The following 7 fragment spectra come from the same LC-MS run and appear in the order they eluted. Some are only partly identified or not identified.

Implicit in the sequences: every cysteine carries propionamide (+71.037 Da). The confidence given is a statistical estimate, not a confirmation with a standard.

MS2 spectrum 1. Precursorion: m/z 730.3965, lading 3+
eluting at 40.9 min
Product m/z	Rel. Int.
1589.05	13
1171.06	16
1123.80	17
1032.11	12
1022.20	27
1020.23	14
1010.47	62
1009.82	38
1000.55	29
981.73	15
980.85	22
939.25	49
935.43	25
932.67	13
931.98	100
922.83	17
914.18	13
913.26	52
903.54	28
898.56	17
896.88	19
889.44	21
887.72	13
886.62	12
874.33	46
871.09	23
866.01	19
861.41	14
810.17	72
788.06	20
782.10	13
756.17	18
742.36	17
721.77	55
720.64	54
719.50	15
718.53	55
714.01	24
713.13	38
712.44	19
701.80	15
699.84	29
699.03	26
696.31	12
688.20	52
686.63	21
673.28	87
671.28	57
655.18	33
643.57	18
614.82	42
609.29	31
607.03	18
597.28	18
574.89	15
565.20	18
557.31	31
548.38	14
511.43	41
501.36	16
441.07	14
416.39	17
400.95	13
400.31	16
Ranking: {"AVGVDKGYIGVESNKPNAIEK as its M+1 isotope": "confident"}
Molecular formula: C96H158N26O32
Intensity explained: 39%
Bond coverage: 13 of 20
Observed mass: 2188.168 Da (M+1 peak)
Order taken from the database: A1-V2, G7-Y8, P16-K21
Fragment assignments:
931.98,y17 2+
673.28,y19 3+
810.17,y15 2+
671.28,y6
913.26,y8
874.33,y16 2+
614.82,y11 2+
1009.82,y19 2+
609.29,b7-H2O
1000.55,y9
699.84,y13 2+
903.54,b9
980.85,y18 2+
643.57,y12 2+
565.20,y10 2+
400.31,y7 2+
914.18,y8 isotope

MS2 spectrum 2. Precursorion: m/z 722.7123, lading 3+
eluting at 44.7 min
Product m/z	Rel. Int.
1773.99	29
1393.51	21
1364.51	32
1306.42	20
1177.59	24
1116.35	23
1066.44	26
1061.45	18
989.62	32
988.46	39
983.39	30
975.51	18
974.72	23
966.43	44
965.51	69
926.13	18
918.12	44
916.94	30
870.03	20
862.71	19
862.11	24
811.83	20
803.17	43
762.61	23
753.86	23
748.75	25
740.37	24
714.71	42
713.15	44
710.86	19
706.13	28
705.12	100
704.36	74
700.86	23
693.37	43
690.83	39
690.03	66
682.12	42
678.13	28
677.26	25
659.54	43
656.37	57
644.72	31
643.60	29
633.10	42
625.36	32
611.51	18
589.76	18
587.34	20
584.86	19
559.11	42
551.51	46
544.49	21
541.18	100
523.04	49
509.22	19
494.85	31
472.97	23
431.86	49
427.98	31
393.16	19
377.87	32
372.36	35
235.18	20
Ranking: {"VTNQTKNDYLTDEVIQKR as its M+1 isotope": "possible", "VTNQTKN[Deamidated]DYLTDEVIQKR": "unlikely", "VTN[Deamidated]QTKNDYLTDEVIQKR": "unlikely"}
The 1 Da shift has two readings: isotope or deamidation.
Observed mass: 2165.115 Da (M+1 peak)
Fragment assignments, taking the likeliest candidate:
551.51,y9 2+
633.10,y10 2+
988.46,y8
625.36,y5-H2O
494.85,y8 2+
983.39,y16 2+
916.94,y15-H2O 2+
643.60,y5
862.11,y14 2+
1177.59,b10
1393.51,b12
544.49,y4
811.83,y13 2+ or b14 2+
926.13,y15 2+
589.76,b10 2+

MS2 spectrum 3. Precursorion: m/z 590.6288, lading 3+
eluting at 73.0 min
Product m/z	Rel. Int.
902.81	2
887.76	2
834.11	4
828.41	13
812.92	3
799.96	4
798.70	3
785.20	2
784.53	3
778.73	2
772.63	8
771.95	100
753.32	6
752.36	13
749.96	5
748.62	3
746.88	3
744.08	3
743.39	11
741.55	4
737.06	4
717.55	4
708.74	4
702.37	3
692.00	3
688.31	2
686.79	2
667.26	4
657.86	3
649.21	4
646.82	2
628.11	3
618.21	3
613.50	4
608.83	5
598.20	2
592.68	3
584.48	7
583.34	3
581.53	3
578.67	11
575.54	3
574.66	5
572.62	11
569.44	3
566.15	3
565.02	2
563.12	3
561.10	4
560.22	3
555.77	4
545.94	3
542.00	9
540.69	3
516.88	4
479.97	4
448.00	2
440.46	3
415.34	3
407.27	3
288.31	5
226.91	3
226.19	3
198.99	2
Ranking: {"LLGDDYEIIEEM[Oxidation]KGK as its M+1 isotope": "possible"}
Observed mass: 1768.865 Da (M+1 peak)
Fragment assignments:
771.95,y13 2+
828.41,y14 2+
743.39,y12 2+
572.62,b10-H2O 2+

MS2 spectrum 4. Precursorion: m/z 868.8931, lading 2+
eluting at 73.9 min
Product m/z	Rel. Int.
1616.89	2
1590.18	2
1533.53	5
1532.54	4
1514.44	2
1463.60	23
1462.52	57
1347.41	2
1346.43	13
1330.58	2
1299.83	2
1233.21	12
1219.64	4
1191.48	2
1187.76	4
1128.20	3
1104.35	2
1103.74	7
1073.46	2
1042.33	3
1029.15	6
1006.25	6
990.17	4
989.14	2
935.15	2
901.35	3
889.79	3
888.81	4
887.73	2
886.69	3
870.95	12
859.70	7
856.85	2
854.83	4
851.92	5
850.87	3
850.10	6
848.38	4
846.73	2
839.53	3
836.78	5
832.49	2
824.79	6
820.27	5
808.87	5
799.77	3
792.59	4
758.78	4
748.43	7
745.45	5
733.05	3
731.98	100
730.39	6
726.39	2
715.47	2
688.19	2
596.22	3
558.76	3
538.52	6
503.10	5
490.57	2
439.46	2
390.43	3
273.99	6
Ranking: {"CVPFDDEQEVIGEGK as its M+1 isotope": "possible", "CVPFDDEQ[Deamidated]EVIGEGK": "possible"}
The 1 Da shift has two readings: isotope or deamidation.
Observed mass: 1735.772 Da (M+1 peak)
Fragment assignments, taking the likeliest candidate:
731.98,y13 2+
1462.52,y13
1463.60,y13 isotope
1346.43,b11
1233.21,b10
273.99,b2
503.10,y5
1532.54,b13
1514.44,b13-H2O

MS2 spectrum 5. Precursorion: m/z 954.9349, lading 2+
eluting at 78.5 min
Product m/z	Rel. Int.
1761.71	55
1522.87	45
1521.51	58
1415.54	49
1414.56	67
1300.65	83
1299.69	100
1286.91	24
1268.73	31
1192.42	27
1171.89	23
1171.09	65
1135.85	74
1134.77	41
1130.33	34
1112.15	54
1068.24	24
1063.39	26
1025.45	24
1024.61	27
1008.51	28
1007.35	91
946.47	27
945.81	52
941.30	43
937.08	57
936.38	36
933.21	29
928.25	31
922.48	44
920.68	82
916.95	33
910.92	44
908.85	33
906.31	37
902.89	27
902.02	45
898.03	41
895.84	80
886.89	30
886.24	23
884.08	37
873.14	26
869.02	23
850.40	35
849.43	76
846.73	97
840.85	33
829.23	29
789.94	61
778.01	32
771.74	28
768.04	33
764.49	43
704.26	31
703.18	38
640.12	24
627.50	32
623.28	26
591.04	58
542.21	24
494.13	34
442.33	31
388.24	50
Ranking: {"SENYDEYSAAFKDIQK as its M+1 isotope": "confident"}
Molecular formula: C84H122N20O31
Intensity explained: 32%
Bond coverage: 9 of 15
Observed mass: 1907.855 Da (M+1 peak)
Order taken from the database: E2-Y4, E6-Y7, F11-D13, I14-Q15
Fragment assignments:
1299.69,y11
1007.35,y9
1300.65,y11 isotope
920.68,y8
849.43,y7
1414.56,y12
1761.71,b15
945.81,precursor-H2O 2+
388.24,y3
1415.54,y12 isotope
910.92,y15 2+
850.40,y7 isotope
494.13,b4
1130.33,b10
1008.51,y9 isotope

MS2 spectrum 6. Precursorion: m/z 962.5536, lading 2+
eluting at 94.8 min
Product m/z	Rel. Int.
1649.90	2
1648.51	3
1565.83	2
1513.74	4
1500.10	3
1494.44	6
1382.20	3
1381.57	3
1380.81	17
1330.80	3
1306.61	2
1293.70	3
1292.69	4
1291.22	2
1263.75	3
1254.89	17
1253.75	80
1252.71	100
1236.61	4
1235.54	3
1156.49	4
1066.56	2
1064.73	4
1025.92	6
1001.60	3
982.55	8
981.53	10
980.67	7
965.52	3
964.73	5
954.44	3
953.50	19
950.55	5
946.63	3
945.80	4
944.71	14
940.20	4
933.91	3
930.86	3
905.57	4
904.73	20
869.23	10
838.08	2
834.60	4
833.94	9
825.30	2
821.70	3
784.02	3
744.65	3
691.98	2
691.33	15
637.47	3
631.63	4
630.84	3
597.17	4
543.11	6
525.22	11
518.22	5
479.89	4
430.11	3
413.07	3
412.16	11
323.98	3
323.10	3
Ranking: {"DAATALKPGQ[Deamidated]ILLLQNTR": "unlikely", "DAATALKPGQILLLQNTR as its M+1 isotope": "unlikely", "DAATALKPGQILLLQN[Deamidated]TR": "unlikely", "DAATALKPGQILLLQ[Deamidated]NTR": "unlikely"}
Observed mass: 1923.093 Da
Fragment assignments, taking the likeliest candidate:
904.73,y17 2+
691.33,y12 2+
525.22,b6-H2O
412.16,b5-H2O
869.23,y16 2+
833.94,y15 2+
543.11,b6
518.22,y4
1156.49,y10
1236.61,y11-NH3
413.07,b5-H2O isotope
430.11,b5
1235.54,y11-H2O
1649.90,y15-NH3
1565.83,y14
825.30,b9

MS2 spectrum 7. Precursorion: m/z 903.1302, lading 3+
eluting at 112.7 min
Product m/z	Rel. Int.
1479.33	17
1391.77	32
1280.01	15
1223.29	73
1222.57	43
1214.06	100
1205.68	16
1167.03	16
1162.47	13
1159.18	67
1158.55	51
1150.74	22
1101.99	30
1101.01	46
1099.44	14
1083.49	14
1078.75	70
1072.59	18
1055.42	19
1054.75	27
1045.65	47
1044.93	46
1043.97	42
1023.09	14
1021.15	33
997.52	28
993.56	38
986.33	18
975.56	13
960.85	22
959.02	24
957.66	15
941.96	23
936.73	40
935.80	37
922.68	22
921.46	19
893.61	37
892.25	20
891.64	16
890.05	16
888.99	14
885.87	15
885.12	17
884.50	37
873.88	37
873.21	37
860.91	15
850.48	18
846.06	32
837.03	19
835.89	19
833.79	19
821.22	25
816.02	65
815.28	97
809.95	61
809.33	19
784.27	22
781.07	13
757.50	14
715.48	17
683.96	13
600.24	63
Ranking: {"YVQDNTDAQFIALKLISADPNGANK as its M+1 isotope": "confident"}
Molecular formula: C119H188N32O40
Intensity explained: 25%
Bond coverage: 13 of 24
Observed mass: 2706.369 Da (M+1 peak)
Order taken from the database: Y1-V2, A8-A12, L13-K14, P20-K25
Fragment assignments:
600.24,y6
1158.55,y22 2+
1101.01,y21 2+
1222.57,y23 2+
1043.97,y20 2+
993.56,y19 2+
935.80,y18 2+
873.21,y9
960.85,b17 2+
1150.74,b21-H2O 2+
986.33,y10
715.48,y7
891.64,y17-H2O 2+
860.91,b15 2+
1099.44,y11
683.96,b12 2+

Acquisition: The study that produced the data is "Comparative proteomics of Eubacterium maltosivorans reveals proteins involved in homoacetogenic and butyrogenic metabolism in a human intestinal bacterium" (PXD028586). The material is from Eubacterium maltosivorans. Sample conditions: material: cells; time: late exponential phase. Proteins were digested with trypsin. Spectra were recorded on LTQ Orbitrap using CID fragmentation. The fragment scans are low resolution (about ±0.5 m/z).